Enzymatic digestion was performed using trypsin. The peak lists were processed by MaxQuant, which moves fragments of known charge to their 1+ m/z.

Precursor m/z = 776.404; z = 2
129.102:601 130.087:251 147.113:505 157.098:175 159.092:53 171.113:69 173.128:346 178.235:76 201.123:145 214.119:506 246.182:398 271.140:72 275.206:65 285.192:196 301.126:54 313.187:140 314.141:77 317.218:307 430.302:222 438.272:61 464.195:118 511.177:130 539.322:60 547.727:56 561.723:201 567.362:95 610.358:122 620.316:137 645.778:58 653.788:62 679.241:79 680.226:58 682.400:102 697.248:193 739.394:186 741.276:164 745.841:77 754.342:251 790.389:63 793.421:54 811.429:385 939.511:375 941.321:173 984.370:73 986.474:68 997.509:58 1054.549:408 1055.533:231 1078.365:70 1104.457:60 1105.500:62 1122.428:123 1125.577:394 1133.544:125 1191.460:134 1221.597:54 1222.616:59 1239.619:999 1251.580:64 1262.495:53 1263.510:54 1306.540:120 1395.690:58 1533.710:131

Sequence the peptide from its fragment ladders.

A precursor at m/z 776.404 with charge 2+ means a neutral mass of 1550.793 Da.

Here is the y series, read from the C-terminus and starting from water plus a proton (19.018):
y1 147.113: +128.095 = K
y2 275.206: +128.093 = K
y3 438.272: +163.066 = Y
y4 539.322: +101.050 = T
y5 610.358: +71.036 = A
y6 739.394: +129.036 = E
y8 939.511: +200.117 = a gap, perhaps L/I + S, or T + V
y9 1054.549: +115.038 = D
y10 1125.577: +71.028 = A
y11 1239.619: +114.042 = N
y13 1395.690: +156.071 = a gap, perhaps G + V
Remainder from the last y ion to MH+: 156.11 = tentatively R

b series, read from the N-terminus, beginning at a proton (1.007):
b 157.098: +156.091 = a gap, perhaps R, or G + V
b 214.119: +57.021 = G
b 313.187: +99.068 = V

That gives <156.091>GVNAD<200.117>EATYKK; these steps do not settle the rest.

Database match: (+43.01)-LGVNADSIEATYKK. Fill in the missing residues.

(+43.01)-L weighs 156.090, for the gap of 156.091.
SI weighs 200.116, for the gap of 200.117.
The whole peptide comes to 1550.794 Da, against 1550.793 measured.

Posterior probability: 0.90
What each peak is: [(129.102, "a1"), (130.087, "y1-NH3"), (147.113, "y1"), (157.098, "b1"), (173.128, "SI-CO internal"), (201.123, "SI internal"), (214.119, "b2"), (271.140, "GVN internal"), (275.206, "y2"), (285.192, "a3"), (313.187, "b3"), (438.272, "y3"), (539.322, "y4"), (610.358, "y5"), (620.316, "y11^2"), (739.394, "y6"), (939.511, "y8"), (1054.549, "y9"), (1125.577, "y10"), (1221.597, "y11-H2O"), (1222.616, "y11-NH3"), (1239.619, "y11"), (1395.690, "y13")]